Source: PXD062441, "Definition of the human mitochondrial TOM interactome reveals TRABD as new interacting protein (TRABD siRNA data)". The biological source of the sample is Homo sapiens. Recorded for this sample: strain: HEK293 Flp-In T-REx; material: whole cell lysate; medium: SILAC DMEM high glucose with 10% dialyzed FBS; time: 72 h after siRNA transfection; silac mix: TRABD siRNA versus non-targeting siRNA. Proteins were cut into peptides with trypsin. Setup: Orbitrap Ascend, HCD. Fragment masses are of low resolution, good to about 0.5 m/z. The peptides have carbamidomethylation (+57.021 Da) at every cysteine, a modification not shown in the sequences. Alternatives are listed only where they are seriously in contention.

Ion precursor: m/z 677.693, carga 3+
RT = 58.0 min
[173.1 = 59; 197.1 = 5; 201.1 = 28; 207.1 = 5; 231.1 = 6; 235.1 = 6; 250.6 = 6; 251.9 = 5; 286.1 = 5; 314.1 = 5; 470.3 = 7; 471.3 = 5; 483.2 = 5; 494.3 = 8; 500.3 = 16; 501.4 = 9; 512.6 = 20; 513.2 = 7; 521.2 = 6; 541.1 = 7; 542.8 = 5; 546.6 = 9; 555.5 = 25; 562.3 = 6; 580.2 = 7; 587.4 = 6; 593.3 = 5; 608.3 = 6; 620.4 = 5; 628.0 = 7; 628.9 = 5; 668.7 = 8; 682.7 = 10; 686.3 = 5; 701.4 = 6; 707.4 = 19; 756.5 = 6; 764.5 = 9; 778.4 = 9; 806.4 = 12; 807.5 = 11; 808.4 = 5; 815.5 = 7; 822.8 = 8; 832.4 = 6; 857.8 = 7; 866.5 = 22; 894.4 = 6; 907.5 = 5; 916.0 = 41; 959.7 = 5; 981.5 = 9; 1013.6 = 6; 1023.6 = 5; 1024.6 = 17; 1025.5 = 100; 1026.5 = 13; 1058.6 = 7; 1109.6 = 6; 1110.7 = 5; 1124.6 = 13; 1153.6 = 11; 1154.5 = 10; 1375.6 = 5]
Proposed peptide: TVVSGLVNHVPLEQMQNR[Label:13C(6)15N(4)]
ID confidence: 0.90
Modifications: a heavy SILAC label on R18; Elemental formula: C80[13C]6H145N23[15N]4O27S; Monoisotopic mass: 2030.0607 Da; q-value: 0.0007; Organism: Homo sapiens
Labelled peaks: y5 686.3 | y6 815.5 | y8 1025.5 | y8^2 513.2 | y9 1124.6 | y11 1375.6 | y15^2 866.5 | y16^2 916.0 | b2 201.1 | b9 907.5 | y4-NH3 541.1 | a2 173.1 | y8 iso1 1026.5